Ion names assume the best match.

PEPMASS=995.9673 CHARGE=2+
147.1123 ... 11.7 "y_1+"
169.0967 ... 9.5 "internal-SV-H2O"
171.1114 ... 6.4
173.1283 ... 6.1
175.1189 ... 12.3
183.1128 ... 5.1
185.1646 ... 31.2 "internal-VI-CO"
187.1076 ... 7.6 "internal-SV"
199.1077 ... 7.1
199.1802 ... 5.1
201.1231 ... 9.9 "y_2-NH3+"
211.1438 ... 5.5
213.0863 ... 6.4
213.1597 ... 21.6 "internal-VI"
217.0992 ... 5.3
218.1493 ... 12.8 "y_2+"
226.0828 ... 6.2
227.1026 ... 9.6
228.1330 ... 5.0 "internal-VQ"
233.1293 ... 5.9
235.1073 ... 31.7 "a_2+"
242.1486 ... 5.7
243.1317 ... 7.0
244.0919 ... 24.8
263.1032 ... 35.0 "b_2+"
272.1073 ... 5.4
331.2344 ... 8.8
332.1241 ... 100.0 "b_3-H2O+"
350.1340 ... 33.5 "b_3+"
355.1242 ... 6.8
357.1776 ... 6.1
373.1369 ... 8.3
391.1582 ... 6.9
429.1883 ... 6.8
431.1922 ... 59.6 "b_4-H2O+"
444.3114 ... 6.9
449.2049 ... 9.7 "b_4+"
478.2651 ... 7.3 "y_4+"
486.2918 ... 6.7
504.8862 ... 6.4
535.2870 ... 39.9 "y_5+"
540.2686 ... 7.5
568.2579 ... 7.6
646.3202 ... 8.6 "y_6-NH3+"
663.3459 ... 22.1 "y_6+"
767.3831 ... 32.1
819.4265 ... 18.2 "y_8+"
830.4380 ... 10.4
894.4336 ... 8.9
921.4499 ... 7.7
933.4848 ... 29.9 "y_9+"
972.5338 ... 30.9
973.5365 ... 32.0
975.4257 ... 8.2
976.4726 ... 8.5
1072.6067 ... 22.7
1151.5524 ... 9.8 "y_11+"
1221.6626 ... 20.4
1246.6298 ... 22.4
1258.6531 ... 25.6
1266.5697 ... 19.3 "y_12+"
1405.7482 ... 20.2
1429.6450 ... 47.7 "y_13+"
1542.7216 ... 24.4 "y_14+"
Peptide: DFSVIYDSMNGVQGPYAK
Estimated probability: 99%
Other contenders: none
Formula: C89H131N21O29S
Calculated mass: 1989.9142 Da
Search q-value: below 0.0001
Measured neutral mass: 1989.920 Da
Stretches of unproven order: D1-F2, S8-M9, G11-V12, P15-Y16

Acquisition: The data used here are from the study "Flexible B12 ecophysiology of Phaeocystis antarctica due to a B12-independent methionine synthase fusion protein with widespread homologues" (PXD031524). Species of origin: Phaeocystis antarctica. Protein cleavage by trypsin. The instrument used was Q Exactive.